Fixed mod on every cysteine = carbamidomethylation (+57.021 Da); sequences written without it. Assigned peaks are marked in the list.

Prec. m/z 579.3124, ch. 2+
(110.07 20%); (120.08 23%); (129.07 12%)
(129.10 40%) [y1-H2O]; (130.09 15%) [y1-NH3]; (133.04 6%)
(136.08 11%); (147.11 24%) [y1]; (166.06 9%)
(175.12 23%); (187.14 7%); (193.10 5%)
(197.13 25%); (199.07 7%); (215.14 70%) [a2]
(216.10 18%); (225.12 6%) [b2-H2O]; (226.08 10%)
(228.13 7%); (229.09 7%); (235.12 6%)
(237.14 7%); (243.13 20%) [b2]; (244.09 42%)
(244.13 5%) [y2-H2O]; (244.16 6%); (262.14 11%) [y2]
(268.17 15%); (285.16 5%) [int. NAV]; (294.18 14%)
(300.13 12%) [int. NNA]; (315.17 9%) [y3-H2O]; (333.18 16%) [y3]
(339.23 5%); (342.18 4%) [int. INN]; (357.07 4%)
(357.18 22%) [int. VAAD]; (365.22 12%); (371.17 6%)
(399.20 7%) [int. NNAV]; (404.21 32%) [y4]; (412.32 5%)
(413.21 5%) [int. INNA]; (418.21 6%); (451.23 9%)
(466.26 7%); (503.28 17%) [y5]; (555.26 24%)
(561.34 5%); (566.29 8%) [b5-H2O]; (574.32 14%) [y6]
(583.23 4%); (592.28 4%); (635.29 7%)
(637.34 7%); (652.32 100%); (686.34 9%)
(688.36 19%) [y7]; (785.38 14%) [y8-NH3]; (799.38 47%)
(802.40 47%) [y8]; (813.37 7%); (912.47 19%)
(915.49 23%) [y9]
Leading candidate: EIINNAVAADK
Match confidence: 99%
Modifications: none | Calculated mass: 1156.6088 Da | Matched intensity: 44% | Bond coverage: 9 of 10 | Protein: Programmed cell death 6-interacting protein isoform X1 (412662, A0A7M7RA11) | Protein's organism: Apis mellifera | Residues whose order the peaks leave open: E1-I2

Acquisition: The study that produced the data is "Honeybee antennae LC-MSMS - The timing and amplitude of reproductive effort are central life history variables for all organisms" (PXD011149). The sample under study is from Apis mellifera. Nurse bee antennae homogenized in liquid nitrogen, urea/thiourea/CHAPS lysis, trypsin digestion, high pH reversed-phase fractionation into 7 fractions; nano-LC-MS/MS on Q Exactive HF with EASY-nLC 1200; label-free quantification in PEAKS. Digest: trypsin.